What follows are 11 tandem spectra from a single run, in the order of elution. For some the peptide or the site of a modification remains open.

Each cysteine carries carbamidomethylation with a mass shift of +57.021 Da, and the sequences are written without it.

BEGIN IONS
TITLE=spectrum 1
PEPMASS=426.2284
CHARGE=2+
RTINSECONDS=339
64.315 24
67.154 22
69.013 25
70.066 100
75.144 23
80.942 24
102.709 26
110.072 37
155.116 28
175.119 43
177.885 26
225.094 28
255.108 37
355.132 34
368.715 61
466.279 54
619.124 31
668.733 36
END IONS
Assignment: none found
Measured neutral mass: 850.442 Da

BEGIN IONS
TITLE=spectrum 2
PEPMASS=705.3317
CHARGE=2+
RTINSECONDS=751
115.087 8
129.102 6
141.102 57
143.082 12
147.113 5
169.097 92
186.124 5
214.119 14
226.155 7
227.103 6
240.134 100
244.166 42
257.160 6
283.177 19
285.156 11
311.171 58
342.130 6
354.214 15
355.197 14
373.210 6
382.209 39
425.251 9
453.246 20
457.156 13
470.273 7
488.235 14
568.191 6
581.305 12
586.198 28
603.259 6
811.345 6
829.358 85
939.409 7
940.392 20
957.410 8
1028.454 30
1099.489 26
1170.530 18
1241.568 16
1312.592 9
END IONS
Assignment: no peptide assigned
Measured neutral mass: 1408.649 Da

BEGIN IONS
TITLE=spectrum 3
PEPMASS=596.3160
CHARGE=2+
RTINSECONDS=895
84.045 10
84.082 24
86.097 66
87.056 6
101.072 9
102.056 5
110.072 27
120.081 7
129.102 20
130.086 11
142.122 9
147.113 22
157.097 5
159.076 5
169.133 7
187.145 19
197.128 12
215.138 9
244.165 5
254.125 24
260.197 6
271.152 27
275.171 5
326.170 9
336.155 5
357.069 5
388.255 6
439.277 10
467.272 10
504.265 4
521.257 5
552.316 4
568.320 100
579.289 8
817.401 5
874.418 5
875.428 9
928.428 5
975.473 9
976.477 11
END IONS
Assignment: no peptide assigned
Measured neutral mass: 1190.617 Da

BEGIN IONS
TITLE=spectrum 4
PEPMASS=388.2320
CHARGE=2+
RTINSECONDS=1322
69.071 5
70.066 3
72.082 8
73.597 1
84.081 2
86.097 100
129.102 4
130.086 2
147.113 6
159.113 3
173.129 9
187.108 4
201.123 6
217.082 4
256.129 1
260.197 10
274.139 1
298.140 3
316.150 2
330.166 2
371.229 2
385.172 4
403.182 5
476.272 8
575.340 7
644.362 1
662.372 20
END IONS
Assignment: ISVSEIK - probable
Precursor error: +0.9 ppm
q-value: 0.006
Measured neutral mass: 774.449 Da
Order taken from the database: S4-E5
Fragment annotation:
- 72.082: V immonium
- 84.081: K-17 immonium
- 86.097: L/I immonium
- 129.102: y1-18
- 130.086: y1-17
- 147.113: y1
- 159.113: internal-SV-28
- 173.129: a2
- 187.108: internal-SV
- 201.123: b2
- 217.082: internal-SE
- 256.129: internal-SVS-18
- 260.197: y2
- 274.139: internal-SVS
- 298.140: internal-VSE-18
- 316.150: internal-VSE
- 330.166: internal-SEI
- 371.229: y3-18
- 403.182: internal-SVSE
- 476.272: y4
- 575.340: y5
- 644.362: y6-18
- 662.372: y6

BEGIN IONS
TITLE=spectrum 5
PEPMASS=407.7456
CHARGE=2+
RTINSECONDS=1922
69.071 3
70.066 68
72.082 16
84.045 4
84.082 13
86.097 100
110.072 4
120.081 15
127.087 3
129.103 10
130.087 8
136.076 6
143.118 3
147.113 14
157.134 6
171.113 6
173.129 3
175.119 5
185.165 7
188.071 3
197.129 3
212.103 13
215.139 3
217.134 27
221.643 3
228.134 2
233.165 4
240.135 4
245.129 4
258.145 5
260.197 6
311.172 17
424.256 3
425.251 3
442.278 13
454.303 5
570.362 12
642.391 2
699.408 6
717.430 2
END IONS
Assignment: none found
Measured neutral mass: 813.477 Da

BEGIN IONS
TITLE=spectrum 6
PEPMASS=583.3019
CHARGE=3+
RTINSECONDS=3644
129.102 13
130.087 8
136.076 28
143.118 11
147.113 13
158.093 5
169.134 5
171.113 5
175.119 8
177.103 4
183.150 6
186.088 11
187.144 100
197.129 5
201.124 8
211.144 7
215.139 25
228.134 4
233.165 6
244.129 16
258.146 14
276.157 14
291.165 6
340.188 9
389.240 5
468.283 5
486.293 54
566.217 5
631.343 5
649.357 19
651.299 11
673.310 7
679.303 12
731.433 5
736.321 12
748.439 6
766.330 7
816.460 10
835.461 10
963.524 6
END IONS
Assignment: unassigned
Measured neutral mass: 1746.884 Da

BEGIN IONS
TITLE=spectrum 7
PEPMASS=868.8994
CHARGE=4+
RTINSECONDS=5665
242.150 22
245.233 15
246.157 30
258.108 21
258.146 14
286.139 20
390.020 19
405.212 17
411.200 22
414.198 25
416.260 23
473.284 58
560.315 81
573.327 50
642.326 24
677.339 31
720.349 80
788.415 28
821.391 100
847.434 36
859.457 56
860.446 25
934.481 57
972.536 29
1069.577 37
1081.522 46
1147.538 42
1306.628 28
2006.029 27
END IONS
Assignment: unassigned
Measured neutral mass: 3471.568 Da

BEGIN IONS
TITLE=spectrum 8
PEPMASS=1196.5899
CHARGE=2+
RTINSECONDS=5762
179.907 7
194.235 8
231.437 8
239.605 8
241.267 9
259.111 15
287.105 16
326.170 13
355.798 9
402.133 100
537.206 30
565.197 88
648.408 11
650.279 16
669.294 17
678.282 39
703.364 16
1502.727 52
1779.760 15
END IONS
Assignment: not identified
Measured neutral mass: 2391.165 Da

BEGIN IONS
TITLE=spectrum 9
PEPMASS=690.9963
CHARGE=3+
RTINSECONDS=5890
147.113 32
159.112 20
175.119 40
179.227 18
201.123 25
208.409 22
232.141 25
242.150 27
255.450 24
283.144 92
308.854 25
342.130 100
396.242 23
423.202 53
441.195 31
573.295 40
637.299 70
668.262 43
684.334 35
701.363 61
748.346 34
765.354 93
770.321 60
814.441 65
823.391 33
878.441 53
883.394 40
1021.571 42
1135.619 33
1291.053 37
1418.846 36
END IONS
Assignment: unassigned
Measured neutral mass: 2069.967 Da

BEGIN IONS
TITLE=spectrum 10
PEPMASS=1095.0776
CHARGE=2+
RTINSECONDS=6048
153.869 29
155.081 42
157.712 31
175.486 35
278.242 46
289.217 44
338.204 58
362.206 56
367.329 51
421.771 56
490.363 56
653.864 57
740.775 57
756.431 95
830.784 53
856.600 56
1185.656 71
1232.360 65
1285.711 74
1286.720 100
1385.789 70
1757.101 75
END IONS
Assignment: unidentified
Measured neutral mass: 2188.141 Da

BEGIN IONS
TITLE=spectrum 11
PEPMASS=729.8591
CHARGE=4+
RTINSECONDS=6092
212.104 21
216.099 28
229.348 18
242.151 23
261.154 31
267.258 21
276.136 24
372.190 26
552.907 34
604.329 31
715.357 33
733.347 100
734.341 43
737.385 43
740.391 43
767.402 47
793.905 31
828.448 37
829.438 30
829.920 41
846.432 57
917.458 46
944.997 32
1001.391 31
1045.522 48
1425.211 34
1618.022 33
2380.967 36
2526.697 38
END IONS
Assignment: no peptide assigned
Measured neutral mass: 2915.407 Da

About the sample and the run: The protease here was trypsin. Peptides were fragmented with HCD.